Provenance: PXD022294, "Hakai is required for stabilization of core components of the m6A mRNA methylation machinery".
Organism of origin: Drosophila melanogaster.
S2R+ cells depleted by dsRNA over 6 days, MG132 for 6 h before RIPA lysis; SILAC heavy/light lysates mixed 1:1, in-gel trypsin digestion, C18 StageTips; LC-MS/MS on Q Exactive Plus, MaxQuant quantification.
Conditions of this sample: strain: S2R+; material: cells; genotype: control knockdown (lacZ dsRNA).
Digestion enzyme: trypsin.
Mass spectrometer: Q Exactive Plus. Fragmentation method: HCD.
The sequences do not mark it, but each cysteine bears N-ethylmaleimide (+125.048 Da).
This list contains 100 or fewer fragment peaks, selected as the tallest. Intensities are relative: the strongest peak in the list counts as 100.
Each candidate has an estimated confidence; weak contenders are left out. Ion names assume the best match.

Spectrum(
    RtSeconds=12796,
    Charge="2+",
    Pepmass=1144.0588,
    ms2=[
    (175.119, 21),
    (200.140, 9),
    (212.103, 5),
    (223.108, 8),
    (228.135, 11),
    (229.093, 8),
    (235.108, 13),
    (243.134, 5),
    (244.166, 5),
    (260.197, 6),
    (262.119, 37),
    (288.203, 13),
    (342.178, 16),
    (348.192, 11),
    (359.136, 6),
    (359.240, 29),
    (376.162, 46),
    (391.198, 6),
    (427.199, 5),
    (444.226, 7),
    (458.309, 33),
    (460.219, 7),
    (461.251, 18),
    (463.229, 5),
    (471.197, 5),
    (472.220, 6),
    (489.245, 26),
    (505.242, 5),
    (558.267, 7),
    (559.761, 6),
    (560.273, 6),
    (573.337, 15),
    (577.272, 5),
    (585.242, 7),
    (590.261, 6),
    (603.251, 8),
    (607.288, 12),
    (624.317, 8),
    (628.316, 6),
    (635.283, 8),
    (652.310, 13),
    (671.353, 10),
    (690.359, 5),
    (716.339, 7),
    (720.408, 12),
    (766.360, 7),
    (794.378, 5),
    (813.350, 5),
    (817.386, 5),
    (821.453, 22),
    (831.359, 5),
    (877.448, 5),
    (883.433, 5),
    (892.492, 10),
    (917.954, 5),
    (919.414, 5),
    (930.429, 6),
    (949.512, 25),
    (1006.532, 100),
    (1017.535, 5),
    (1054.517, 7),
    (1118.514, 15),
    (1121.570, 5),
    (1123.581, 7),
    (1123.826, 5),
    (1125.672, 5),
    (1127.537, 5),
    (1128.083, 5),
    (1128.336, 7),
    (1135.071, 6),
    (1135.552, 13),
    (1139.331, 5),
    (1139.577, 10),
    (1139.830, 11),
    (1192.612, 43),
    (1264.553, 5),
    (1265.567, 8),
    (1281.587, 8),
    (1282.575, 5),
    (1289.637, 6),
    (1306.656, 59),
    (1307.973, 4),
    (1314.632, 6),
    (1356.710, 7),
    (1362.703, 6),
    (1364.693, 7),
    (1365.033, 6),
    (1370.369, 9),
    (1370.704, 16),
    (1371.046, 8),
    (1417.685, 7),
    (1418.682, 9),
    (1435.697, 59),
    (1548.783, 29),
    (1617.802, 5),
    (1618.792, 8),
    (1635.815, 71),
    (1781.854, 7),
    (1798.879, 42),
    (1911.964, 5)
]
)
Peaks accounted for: 175.119 is y1 +R | 288.203 is y2 +L | 359.240 is y3 +A | 458.309 is y4 +V | 573.337 is y5 +D | 720.408 is y6 +F | 821.453 is y7 +T | 892.492 is y8 +A | 949.512 is y9 +G | 1006.532 is y10 +G | 1192.612 is y11 +W | 1306.656 is y12 +N | 1435.697 is y13 +E | 1548.783 is y14 +L | 1635.815 is y15 +S | 1798.879 is y16 +Y | 1911.964 is y17 +L | 262.119 is b2 +FN | 376.162 is b3 +N | 489.245 is b4 +L | 652.310 is b5 +Y | 1281.587 is b10 | 1289.637 is y12-NH3 | 1417.685 is y13-H2O | 1418.682 is y13-NH3 | 1617.802 is y15-H2O | 1618.792 is y15-NH3 | 1781.854 is y16-NH3 | 359.136 is b3-NH3 | 472.220 is b4-NH3 | 635.283 is b5-NH3 | 461.251 is a4 | 624.317 is a5 | 1135.552 is prec-NH3(2+) | 200.140 is int(NL-CO) | 228.135 is int(NL) | 229.093 is int(NN) | 243.134 is int(LE) | 342.178 is int(NNL) | 391.198 is int(NLY) | 505.242 is int(NNLY)
Assignment: FNNLYSLENWGGATFDVALR
ID confidence: 99%
Mods: none | Theoretical neutral mass: 2286.1069 Da | Error: -1.7 ppm | Explained intensity: 69% | Cleavages seen: 18 of 19 | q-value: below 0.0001 | Protein: Pyruvate carboxylase (Pcb, Q0E9E2) | Taxon: Drosophila melanogaster | Observed mass: 2286.103 Da | Stretches of unproven order: F1-N2